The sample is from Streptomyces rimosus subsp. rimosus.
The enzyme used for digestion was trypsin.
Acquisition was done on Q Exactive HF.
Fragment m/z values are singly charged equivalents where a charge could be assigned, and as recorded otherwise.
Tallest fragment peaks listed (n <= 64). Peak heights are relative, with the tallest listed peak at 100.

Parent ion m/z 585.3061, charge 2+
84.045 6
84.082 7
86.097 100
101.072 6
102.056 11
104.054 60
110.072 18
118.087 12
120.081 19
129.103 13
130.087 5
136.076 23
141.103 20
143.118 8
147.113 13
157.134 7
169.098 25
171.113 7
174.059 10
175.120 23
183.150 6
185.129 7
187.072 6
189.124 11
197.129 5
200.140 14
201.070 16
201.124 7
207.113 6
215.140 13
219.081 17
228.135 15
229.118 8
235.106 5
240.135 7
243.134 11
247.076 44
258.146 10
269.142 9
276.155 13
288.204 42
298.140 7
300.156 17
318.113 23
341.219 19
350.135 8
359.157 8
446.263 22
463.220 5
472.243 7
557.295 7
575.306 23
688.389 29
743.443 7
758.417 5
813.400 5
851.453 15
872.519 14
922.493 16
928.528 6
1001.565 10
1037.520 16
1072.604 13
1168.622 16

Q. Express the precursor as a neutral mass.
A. 1168.598 Da; that is (m/z − 1.00728) times 2.

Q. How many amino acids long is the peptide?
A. The peptide has 11 residues.

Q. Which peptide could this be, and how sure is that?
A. NLLVEEDPAAV
How sure: 99%
Could also be: nothing close

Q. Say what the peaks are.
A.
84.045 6 imm(E-H2O)
84.082 7 ?
86.097 100 imm(L/I)
101.072 6 ?
102.056 11 imm(E)
104.054 60 ?
110.072 18 ?
118.087 12 y1
120.081 19 ?
129.103 13 ?
130.087 5 ?
136.076 23 ?
141.103 20 ?
143.118 8 ?
147.113 13 ?
157.134 7 ?
169.098 25 ?
171.113 7 y2-H2O
174.059 10 ?
175.120 23 ?
183.150 6 ?
185.129 7 ?
187.072 6 ?
189.124 11 y2
197.129 5 ?
200.140 14 a2
201.070 16 ?
201.124 7 ?
207.113 6 ?
215.140 13 ?
219.081 17 ?
228.135 15 b2
229.118 8 ?
235.106 5 ?
240.135 7 ?
243.134 11 ?
247.076 44 ?
258.146 10 ?
269.142 9 ?
276.155 13 ?
288.204 42 ?
298.140 7 ?
300.156 17 ?
318.113 23 ?
341.219 19 b3
350.135 8 ?
359.157 8 ?
446.263 22 ?
463.220 5 ?
472.243 7 y5
557.295 7 ?
575.306 23 ?
688.389 29 ?
743.443 7 ?
758.417 5 ?
813.400 5 b7
851.453 15 ?
872.519 14 ?
922.493 16 ?
928.528 6 ?
1001.565 10 ?
1037.520 16 ?
1072.604 13 ?
1168.622 16 ?

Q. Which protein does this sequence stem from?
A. Large ribosomal subunit protein uL1 (rplA, A0ABY3Z420), residues 230 to 240.

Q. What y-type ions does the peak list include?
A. y1, y2 and y5.